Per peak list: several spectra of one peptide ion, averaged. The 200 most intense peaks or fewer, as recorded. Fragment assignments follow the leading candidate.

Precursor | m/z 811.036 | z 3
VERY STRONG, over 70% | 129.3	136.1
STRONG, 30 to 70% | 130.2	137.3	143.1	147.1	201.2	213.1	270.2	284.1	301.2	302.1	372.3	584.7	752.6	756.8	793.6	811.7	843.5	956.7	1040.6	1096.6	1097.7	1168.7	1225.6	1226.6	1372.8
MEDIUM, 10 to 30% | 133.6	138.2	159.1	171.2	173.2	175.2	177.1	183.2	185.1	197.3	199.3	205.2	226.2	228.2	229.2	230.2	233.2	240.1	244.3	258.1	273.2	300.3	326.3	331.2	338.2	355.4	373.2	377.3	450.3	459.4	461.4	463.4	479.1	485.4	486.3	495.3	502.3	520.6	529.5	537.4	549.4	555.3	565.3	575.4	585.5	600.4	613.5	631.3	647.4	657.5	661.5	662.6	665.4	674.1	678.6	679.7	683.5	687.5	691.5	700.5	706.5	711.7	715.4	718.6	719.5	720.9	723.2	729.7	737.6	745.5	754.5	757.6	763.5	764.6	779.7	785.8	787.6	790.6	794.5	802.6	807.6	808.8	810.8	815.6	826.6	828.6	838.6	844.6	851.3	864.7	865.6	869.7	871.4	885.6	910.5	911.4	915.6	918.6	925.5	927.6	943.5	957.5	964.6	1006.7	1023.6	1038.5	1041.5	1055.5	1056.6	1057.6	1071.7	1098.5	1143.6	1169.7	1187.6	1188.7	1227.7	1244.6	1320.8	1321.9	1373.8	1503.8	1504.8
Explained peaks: 136.1 imm. Y; 129.3 y1-H2O; 1225.6 y11; 147.1 y1; 1372.8 y12; 956.7 y8; 1168.7 y10; 843.5 y7; 1226.6 y11 iso1; 752.6 y13++; 683.5 y6; 205.2 b2; 613.5 y11++; 463.4 y4; 1071.7 y9; 377.3 b4; 565.3 b6; 1373.8 y12 iso1; 844.6 y7 iso1; 1503.8 y13; 957.5 y8 iso1; 1169.7 y10 iso1; 1504.8 y13 iso1; 910.5 b9-H2O; 450.3 a5
Matches: {"FGGDTSYSIMFGPDIC[+57.0215]GYSTKK": "99%"}
PTMs: carbamidomethylation on C16
Theoretical neutral mass: 2430.0872 Da
Explained intensity: 23%
Backbone bonds with an ion: 13 of 21
Stretches of unproven order: F1-G2, G3-D4, T5-S6, Y7-I9, G17-Y18, S19-K21

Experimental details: Sampled organism(s): Zea mays. Acquired with HCD fragmentation. Low-resolution MS/MS; allow 0.5 m/z on fragment masses.